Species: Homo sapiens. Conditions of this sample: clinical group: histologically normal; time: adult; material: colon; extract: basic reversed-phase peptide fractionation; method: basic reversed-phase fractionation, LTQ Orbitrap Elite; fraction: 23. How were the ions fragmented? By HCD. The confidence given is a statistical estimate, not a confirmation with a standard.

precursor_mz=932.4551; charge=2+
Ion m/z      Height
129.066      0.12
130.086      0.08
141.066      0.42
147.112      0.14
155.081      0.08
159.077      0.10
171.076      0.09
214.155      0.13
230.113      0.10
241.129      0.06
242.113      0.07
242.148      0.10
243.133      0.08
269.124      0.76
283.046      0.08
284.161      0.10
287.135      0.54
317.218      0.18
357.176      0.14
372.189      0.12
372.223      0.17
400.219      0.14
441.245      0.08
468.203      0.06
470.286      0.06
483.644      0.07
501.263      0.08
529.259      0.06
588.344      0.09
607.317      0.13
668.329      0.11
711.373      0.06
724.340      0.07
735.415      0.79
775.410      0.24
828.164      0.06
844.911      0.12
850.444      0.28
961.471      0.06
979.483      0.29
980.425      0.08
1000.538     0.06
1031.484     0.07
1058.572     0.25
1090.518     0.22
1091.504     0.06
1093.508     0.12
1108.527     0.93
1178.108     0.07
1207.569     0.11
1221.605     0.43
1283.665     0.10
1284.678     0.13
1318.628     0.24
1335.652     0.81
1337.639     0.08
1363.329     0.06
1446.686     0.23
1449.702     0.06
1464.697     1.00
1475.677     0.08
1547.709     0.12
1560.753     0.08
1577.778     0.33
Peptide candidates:
  GTQIENIEEDFRDGLK	99%
Modified residues: none; Chemical formula: C79H126N22O30; Monoisotopic mass: 1862.9010 Da; Share of listed intensity explained: 78%; Taxon: Homo sapiens; Precursor neutral mass: 1862.896 Da
Assigned peaks: 130.086 is y1-NH3+, 141.066 is b2-H2O+, 147.112 is y1+, 159.077 is b2+, 214.155 is int(QI-CO), 230.113 is int(TQ), 242.148 is int(QI), 243.133 is int(IE), 269.124 is b3-H2O+, 287.135 is b3+, 317.218 is y3+, 357.176 is int(IEN), 372.223 is a4+, 400.219 is b4+, 501.263 is a5+, 529.259 is b5+, 588.344 is y5+, 668.329 is y11++, 724.340 is y12-NH3++, 735.415 is y6+, 844.911 is y14-NH3++, 850.444 is y7+, 961.471 is y8-H2O+, 979.483 is y8+, 1090.518 is y9-H2O+, 1091.504 is y9-NH3+, 1108.527 is y9+, 1221.605 is y10+, 1318.628 is y11-NH3+, 1335.652 is y11+, 1446.686 is y12-H2O+, 1464.697 is y12+, 1547.709 is b13+, 1560.753 is y13-NH3+, 1577.778 is y13+